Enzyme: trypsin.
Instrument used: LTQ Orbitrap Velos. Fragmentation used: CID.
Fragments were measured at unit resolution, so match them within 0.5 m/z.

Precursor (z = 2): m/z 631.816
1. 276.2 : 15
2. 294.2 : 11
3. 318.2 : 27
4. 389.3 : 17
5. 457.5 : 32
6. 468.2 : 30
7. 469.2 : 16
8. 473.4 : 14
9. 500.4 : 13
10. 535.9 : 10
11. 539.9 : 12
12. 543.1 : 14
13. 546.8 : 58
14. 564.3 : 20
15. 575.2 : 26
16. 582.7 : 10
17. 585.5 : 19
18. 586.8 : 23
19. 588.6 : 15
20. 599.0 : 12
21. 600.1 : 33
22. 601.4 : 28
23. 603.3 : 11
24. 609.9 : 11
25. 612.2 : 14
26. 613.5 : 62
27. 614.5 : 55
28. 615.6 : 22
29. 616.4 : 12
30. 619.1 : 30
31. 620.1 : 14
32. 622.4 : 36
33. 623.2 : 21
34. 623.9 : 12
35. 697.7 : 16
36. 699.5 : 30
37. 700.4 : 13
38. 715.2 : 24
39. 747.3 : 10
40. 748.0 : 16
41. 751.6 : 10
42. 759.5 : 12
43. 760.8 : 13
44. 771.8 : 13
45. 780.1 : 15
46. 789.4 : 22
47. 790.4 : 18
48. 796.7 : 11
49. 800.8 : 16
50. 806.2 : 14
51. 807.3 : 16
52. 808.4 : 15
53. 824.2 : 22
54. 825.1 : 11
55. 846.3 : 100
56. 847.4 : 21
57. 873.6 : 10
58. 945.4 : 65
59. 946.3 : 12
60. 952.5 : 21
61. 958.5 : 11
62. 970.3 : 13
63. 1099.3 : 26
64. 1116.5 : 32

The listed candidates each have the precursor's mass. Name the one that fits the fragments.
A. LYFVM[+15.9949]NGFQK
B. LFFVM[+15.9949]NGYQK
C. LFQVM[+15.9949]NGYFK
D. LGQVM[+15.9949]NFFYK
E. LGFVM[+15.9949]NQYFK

E: LGFVM[+15.9949]NQYFK.

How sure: 99%
Ions assigned: 294.2 (y2), 457.5 (y3), 585.5 (y4), 699.5 (y5), 846.3 (y6), 945.4 (y7), 473.4 (y7²⁺), 546.8 (y8²⁺), 318.2 (b3), 564.3 (b5), 806.2 (b7), 1116.5 (b9), 276.2 (y2-H2O), 789.4 (b7-NH3), 389.3 (a4), 622.4 (precursor-H2O²⁺), 700.4 (y5 13C), 847.4 (y6 13C), 946.3 (y7 13C)